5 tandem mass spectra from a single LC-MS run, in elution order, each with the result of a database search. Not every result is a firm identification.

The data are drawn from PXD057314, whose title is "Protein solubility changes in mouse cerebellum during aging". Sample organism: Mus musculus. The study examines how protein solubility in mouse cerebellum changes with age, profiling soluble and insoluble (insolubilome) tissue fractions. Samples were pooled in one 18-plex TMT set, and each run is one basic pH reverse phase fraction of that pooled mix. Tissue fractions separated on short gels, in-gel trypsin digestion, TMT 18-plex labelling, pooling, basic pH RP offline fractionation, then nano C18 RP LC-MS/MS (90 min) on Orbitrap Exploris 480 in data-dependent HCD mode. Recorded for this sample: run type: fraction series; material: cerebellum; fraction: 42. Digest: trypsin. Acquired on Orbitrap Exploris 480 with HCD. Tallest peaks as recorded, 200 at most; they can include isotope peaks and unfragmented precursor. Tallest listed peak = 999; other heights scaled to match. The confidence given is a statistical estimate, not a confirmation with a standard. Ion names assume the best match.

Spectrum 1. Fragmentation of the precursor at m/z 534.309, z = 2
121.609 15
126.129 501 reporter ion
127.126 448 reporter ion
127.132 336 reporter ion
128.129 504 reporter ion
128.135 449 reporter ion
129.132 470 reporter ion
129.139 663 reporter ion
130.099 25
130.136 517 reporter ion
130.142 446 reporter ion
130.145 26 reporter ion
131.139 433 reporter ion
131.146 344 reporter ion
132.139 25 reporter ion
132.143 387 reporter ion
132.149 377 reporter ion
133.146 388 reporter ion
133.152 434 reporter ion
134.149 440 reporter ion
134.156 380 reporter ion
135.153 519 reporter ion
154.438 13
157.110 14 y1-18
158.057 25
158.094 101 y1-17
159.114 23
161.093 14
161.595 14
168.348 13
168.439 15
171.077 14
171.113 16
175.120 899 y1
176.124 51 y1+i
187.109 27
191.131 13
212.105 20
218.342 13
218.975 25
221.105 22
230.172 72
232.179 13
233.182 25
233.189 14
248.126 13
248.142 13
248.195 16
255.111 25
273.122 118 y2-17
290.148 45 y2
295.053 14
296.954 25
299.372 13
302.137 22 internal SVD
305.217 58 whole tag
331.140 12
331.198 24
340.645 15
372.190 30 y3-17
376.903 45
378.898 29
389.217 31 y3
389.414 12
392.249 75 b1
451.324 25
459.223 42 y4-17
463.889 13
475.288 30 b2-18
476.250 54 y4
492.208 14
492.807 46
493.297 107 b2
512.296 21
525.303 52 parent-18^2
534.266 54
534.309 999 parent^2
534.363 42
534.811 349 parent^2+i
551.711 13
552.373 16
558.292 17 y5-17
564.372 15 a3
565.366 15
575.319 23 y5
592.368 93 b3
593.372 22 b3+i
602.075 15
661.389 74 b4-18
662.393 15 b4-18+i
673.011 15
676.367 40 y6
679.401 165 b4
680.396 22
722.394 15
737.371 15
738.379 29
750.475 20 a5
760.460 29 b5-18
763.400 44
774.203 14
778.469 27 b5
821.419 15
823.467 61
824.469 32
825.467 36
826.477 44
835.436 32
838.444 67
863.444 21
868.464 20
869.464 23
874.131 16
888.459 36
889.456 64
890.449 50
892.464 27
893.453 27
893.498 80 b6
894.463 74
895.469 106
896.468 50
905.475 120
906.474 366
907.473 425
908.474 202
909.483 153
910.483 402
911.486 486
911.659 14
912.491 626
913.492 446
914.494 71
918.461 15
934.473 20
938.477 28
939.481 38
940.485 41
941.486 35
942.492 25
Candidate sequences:
* [+304.2071]-STVSVDR | confident, 99%
Protein: Solute carrier family 22 member 4 (Slc22a4, Q9Z306)
Protein's organism: Mus musculus
Observed mass: 1066.603 Da

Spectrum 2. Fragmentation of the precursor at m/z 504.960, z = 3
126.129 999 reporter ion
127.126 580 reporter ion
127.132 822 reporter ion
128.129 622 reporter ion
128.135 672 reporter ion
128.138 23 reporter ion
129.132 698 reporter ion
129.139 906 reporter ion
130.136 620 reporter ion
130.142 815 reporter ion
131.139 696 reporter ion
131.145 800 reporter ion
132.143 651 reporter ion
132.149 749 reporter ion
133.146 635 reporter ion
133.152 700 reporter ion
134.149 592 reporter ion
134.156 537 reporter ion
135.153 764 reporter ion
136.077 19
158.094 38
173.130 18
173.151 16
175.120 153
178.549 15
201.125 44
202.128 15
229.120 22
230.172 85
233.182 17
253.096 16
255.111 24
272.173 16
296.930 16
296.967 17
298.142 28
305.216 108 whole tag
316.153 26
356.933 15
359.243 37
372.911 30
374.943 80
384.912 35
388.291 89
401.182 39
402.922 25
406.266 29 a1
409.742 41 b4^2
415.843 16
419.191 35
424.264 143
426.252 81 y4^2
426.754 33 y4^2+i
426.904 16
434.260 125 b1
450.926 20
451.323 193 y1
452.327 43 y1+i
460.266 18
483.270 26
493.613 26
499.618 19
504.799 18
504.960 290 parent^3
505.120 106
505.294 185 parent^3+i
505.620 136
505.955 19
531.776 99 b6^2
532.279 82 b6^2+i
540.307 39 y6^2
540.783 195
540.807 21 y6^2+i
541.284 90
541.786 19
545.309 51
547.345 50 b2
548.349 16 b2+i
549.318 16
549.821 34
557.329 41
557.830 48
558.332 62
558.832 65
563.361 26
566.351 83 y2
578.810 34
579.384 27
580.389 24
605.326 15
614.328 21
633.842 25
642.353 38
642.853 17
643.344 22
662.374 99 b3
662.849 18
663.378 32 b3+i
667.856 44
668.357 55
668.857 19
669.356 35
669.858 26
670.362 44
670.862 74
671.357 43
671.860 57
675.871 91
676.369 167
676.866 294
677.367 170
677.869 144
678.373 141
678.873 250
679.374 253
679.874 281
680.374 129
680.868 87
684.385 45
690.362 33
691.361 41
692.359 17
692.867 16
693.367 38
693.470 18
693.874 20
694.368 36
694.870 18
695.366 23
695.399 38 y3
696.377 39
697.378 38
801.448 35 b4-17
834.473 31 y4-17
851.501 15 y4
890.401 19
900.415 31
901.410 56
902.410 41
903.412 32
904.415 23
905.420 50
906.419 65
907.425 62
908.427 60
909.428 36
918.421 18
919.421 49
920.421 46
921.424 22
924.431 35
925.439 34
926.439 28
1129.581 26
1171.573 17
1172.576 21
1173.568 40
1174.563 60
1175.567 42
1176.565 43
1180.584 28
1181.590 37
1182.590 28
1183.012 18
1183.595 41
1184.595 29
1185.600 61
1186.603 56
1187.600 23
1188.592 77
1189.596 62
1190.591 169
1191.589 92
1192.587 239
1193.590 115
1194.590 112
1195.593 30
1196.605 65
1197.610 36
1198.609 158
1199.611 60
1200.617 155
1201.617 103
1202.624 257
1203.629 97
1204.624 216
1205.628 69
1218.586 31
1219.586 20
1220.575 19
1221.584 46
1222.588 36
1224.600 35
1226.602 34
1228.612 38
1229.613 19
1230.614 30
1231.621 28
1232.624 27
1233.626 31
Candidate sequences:
* [+304.2071]-ELDREDK[+304.2071] | fairly confident, 90%
Protein: Zinc finger and BTB domain-containing protein 18 (Zbtb18, Q9WUK6)
Protein's organism: Mus musculus
Observed mass: 1511.858 Da

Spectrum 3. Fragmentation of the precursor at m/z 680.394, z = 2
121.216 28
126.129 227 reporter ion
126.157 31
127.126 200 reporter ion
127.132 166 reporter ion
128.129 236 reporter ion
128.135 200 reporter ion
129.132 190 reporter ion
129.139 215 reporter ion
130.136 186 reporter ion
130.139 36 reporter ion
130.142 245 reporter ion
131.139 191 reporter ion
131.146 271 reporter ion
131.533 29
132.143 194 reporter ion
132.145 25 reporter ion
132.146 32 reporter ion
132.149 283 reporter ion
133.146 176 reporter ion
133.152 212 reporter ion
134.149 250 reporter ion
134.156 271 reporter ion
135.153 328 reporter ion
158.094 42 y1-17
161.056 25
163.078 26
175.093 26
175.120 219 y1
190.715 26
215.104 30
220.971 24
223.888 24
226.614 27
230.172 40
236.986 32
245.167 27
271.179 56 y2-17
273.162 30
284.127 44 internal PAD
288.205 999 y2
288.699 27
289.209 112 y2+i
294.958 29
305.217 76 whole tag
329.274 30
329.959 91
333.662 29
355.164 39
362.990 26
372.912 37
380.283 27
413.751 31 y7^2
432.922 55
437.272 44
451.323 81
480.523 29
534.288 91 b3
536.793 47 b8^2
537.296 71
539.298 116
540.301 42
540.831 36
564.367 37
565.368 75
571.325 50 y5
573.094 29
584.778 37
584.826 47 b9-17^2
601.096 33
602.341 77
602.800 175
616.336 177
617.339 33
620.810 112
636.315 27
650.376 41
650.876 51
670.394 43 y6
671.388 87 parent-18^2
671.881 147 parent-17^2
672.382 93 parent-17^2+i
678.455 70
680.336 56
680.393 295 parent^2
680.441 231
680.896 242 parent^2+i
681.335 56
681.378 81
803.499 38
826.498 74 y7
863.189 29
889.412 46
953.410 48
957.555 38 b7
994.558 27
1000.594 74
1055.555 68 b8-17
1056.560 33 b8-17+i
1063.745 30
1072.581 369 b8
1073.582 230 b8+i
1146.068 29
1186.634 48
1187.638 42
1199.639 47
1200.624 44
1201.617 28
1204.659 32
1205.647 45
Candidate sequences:
* [+304.2071]-GGDRVPADLR | leaning, 70%
* [+304.2071]-GGDRVPADIR | doubtful, 25%
Observed mass: 1358.773 Da

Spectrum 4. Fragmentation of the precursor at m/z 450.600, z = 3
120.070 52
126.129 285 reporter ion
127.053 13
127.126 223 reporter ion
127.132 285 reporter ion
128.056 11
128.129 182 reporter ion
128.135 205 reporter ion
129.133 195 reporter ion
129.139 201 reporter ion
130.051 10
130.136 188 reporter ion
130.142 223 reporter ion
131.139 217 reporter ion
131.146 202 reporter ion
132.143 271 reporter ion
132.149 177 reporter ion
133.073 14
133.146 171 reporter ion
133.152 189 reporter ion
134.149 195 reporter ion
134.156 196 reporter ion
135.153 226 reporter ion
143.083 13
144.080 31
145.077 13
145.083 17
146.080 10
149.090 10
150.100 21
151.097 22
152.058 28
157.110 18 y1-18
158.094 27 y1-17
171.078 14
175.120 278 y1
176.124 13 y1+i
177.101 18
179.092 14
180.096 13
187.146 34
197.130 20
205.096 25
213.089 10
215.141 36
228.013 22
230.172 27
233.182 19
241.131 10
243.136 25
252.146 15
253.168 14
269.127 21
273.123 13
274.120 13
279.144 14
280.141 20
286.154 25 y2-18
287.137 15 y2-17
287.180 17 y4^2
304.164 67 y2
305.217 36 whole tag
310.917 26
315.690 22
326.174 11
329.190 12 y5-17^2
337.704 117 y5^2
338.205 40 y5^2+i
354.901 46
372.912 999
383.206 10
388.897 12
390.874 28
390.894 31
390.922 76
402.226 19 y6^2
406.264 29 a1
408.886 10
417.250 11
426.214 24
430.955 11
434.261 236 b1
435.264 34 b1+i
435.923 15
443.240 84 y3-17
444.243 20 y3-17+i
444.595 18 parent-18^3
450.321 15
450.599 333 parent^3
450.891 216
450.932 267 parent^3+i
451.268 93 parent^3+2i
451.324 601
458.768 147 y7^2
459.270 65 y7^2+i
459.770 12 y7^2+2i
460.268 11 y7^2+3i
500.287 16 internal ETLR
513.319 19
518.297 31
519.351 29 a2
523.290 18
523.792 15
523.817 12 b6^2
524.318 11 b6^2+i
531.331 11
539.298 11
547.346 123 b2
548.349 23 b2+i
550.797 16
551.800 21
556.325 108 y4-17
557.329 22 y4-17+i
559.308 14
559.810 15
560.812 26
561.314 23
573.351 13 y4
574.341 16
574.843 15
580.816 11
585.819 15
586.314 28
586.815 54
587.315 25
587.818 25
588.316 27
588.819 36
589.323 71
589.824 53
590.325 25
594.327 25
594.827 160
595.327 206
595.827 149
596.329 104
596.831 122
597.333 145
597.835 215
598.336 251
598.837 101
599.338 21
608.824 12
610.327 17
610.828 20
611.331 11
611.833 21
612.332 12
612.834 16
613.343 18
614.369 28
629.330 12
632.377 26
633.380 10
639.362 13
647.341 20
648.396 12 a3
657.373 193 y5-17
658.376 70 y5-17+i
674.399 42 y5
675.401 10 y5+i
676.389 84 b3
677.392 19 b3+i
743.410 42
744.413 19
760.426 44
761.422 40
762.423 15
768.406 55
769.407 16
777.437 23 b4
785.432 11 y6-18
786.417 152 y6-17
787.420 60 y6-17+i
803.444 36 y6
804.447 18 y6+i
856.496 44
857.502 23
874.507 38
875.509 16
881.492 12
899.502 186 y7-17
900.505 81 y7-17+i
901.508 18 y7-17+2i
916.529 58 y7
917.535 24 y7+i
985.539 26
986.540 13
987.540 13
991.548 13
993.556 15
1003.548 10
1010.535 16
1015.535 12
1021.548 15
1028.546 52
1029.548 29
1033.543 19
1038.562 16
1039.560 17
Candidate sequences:
* [+304.2071]-ELETLRER | confident, 99%
Protein: Formin-like protein 1 (Fmnl1, Q9JL26)
Protein's organism: Mus musculus
Observed mass: 1348.778 Da

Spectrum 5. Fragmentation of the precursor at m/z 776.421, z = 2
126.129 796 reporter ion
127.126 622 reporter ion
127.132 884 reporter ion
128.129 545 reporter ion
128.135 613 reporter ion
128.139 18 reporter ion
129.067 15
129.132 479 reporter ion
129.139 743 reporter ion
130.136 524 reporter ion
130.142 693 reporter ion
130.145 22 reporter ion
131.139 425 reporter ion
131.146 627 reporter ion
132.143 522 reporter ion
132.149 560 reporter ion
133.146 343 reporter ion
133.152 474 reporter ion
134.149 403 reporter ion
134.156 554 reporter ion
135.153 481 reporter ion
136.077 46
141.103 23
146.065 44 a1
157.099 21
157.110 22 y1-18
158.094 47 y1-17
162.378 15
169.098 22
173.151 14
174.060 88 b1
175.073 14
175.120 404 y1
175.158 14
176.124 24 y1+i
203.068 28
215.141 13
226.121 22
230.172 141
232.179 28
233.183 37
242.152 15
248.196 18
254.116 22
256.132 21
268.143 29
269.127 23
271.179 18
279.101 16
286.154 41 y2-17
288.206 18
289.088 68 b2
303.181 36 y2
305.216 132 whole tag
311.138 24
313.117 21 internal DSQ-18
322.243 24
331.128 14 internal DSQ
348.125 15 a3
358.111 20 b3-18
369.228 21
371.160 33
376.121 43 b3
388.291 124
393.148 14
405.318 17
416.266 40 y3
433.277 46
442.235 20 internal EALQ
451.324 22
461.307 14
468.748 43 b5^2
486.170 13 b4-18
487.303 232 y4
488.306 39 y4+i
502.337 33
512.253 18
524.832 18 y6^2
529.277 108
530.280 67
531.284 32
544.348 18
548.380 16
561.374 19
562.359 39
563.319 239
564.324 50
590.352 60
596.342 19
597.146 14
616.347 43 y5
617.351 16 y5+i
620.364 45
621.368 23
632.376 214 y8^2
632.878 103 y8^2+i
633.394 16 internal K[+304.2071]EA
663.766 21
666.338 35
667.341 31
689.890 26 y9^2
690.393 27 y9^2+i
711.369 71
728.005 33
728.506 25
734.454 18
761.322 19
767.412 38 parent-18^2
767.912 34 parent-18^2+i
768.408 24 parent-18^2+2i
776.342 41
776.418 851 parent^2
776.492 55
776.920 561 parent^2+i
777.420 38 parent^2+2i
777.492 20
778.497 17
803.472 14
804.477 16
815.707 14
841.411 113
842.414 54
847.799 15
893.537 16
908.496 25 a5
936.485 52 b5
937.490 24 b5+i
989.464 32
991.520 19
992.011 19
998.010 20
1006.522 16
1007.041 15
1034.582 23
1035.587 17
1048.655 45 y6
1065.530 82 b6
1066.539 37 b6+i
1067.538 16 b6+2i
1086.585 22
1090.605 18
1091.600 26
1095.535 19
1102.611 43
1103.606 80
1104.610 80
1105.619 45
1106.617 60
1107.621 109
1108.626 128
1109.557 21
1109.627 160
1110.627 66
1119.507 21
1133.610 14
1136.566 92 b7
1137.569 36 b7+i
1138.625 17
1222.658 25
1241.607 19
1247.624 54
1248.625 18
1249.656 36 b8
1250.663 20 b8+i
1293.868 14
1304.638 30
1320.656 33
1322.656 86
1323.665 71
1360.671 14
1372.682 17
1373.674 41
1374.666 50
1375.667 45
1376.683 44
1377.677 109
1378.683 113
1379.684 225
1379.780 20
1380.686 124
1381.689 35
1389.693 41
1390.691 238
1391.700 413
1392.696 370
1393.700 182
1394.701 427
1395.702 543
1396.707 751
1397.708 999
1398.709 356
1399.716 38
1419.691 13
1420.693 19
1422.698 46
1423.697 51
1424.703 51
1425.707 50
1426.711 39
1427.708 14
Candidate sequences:
* [+42.0106]-MDSQK[+304.2071]EALQR | fairly confident, 90%
Protein: FSD1-like protein (Fsd1l, Q8BYN5)
Protein's organism: Mus musculus
Observed mass: 1550.827 Da